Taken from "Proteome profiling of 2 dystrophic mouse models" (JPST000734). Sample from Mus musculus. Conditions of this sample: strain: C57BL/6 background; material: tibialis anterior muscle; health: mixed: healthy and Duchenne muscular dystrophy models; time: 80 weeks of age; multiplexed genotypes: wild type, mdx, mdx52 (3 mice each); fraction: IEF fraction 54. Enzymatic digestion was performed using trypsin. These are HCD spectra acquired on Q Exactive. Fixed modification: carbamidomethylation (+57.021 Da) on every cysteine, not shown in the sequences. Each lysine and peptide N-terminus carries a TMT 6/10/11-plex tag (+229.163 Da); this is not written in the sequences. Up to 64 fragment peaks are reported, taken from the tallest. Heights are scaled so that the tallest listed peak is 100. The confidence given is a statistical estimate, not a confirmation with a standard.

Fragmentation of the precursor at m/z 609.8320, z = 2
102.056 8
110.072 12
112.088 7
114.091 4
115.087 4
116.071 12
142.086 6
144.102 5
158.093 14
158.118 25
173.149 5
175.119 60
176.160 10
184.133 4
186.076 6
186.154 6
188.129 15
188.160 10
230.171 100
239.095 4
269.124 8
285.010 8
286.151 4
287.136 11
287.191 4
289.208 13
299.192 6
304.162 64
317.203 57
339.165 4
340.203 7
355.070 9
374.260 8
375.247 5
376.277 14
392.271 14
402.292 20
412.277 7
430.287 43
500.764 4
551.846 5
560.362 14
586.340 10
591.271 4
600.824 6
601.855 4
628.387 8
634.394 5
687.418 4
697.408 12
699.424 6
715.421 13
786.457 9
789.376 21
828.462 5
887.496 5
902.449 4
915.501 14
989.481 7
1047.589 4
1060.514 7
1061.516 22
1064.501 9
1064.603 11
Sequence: SLPTSAEER, probability 99%
Mods: only the fixed ones
Molecular formula: C48[13C]4H88N13[15N]O19
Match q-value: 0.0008
From protein: Protein PRRC2C (Prrc2c, Q3TLH4)
Peaks accounted for:
102.056 8 imm(E)
110.072 12 unassigned
112.088 7 imm(R-NH3)
114.091 4 unassigned
115.087 4 unassigned
116.071 12 unassigned
142.086 6 unassigned
144.102 5 unassigned
158.093 14 y1-NH3
158.118 25 unassigned
173.149 5 unassigned
175.119 60 y1
176.160 10 unassigned
184.133 4 unassigned
186.076 6 unassigned
186.154 6 unassigned
188.129 15 unassigned
188.160 10 unassigned
230.171 100 tag ion
239.095 4 unassigned
269.124 8 unassigned
285.010 8 unassigned
286.151 4 y2-H2O
287.136 11 y2-NH3
287.191 4 unassigned
289.208 13 a1
299.192 6 unassigned
304.162 64 y2
317.203 57 b1
339.165 4 unassigned
340.203 7 unassigned
355.070 9 unassigned
374.260 8 unassigned
375.247 5 unassigned
376.277 14 unassigned
392.271 14 unassigned
402.292 20 a2
412.277 7 b2-H2O
430.287 43 b2
500.764 4 unassigned
551.846 5 unassigned
560.362 14 unassigned
586.340 10 unassigned
591.271 4 y5
600.824 6 parent-H2O++
601.855 4 unassigned
628.387 8 b4
634.394 5 unassigned
687.418 4 unassigned
697.408 12 b5-H2O
699.424 6 unassigned
715.421 13 b5
786.457 9 b6
789.376 21 y7
828.462 5 unassigned
887.496 5 unassigned
902.449 4 unassigned
915.501 14 b7
989.481 7 unassigned
1047.589 4 unassigned
1060.514 7 unassigned
1061.516 22 unassigned
1064.501 9 unassigned
1064.603 11 unassigned